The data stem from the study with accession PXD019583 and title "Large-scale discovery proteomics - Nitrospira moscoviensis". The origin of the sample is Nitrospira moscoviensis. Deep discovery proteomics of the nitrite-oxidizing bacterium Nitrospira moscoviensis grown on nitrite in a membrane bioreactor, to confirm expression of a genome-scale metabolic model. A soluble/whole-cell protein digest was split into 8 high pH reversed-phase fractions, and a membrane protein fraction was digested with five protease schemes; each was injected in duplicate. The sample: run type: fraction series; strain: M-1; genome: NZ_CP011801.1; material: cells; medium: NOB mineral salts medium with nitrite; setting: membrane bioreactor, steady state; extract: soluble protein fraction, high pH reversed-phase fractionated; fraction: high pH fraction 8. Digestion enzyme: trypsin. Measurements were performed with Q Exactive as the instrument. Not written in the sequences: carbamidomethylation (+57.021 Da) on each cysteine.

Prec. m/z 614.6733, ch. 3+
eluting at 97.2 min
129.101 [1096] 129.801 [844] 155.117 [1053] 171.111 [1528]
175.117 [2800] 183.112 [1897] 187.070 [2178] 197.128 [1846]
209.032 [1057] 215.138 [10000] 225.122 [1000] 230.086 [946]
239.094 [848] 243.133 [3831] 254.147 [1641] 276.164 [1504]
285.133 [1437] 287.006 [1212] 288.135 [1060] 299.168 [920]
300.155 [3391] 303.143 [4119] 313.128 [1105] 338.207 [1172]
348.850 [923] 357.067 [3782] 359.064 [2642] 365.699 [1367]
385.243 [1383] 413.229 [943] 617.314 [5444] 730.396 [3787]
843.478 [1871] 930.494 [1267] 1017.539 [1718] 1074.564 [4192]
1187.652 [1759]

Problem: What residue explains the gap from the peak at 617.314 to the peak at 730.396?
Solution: That is a gap of 113.082, so it matches leucine or isoleucine (L/I) (residue mass 113.084).

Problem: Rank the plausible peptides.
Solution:
1. EILEGLLGSSILGFHTR (prob. 99%)

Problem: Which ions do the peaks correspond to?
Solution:
171.11,int(GL)
175.12,y1
187.07,int(EG)
215.14,a2
225.12,b2-H2O
243.13,b2
276.16,y2
285.13,int(FH)
300.16,y5-H2O++
338.21,b3-H2O
365.70,y6++
413.23,y3
617.31,y5
730.40,y6
843.48,y7
930.49,y8
1017.54,y9
1074.56,y10
1187.65,y11